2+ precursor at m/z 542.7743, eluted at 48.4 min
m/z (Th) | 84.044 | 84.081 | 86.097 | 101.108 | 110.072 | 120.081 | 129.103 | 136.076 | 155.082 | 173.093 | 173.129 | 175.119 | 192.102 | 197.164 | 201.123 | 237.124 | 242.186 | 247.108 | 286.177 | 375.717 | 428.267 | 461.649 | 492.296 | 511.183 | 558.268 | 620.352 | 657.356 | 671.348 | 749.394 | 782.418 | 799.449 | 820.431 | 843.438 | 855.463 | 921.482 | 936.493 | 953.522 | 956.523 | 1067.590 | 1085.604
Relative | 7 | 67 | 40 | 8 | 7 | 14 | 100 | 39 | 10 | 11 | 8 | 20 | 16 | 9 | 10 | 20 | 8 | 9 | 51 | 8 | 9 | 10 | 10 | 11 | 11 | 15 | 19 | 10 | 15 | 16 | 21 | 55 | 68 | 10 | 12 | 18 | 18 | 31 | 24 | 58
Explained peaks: y1 +R (175.119) | y4 +AFV (492.296) | y5 +Q (620.352) | y6 +E (749.394) | y7 +A (820.431) | y8 +T (921.482) | b2-H2O (247.108) | a2 (237.124) | imm E-H2O (84.044) | imm F (120.081) | imm Y (136.076)
Sequences that fit: {"YTAEQAFVR": "99%"}
PTMs: none; Explained intensity: 24%; Backbone bonds with an ion: 6 of 8; Source protein: WD repeat-containing protein 35 (WDR35, Q9P2L0); Organism: Homo sapiens; Observed mass: 1083.534 Da; Stretches of unproven order: A6-V8
Likely interfering peptide: KLWKENPGL (2+, m/z 542.81): b2 (242.186) | y3 (286.177) | b3 (428.267) | y6 (657.356) | b6 (799.449) | y7 (843.438) | b8 (953.522) | y8 (956.523)

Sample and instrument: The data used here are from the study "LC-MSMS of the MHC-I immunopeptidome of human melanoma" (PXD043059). Biological source: Homo sapiens. The sample: extract: MHC class I immunoprecipitated peptides. The samples were not digested with a protease. MS/MS acquired on orbitrap.